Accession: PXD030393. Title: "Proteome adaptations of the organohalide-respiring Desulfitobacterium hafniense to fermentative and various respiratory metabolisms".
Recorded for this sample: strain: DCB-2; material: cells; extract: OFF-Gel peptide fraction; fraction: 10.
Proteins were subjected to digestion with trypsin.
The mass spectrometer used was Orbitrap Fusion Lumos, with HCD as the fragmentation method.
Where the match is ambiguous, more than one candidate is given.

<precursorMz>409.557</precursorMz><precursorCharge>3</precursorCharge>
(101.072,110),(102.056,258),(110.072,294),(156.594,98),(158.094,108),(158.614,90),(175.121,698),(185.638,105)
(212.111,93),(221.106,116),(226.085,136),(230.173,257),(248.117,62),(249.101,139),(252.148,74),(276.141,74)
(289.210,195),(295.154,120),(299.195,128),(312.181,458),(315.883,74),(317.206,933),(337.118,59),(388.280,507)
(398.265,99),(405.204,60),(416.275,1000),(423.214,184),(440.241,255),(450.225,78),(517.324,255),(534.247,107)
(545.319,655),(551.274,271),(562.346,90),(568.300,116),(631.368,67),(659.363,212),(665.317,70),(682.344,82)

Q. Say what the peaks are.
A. 175.121 [y1 +R], 312.181 [y2 +H], 156.594 [y2++], 440.241 [y3 +Q], 568.300 [y4 +Q], 682.344 [y5 +N], 317.206 [b1 +[TMT6plex]-S], 416.275 [b2 +V], 545.319 [b3 +E], 659.363 [b4 +N], 158.094 [y1-NH3], 295.154 [y2-NH3], 423.214 [y3-NH3], 212.111 [y3-NH3++], 551.274 [y4-NH3], 276.141 [y4-NH3++], 665.317 [y5-NH3], 398.265 [b2-H2O], 289.210 [a1], 388.280 [a2], 517.324 [a3], 631.368 [a4], 101.072 [imm(Q)], 102.056 [imm(E)], 110.072 [imm(H)], 230.173 [intact tag]

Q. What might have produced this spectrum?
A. [TMT6plex]-SVENQQHR 0.99

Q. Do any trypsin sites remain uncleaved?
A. No missed sites.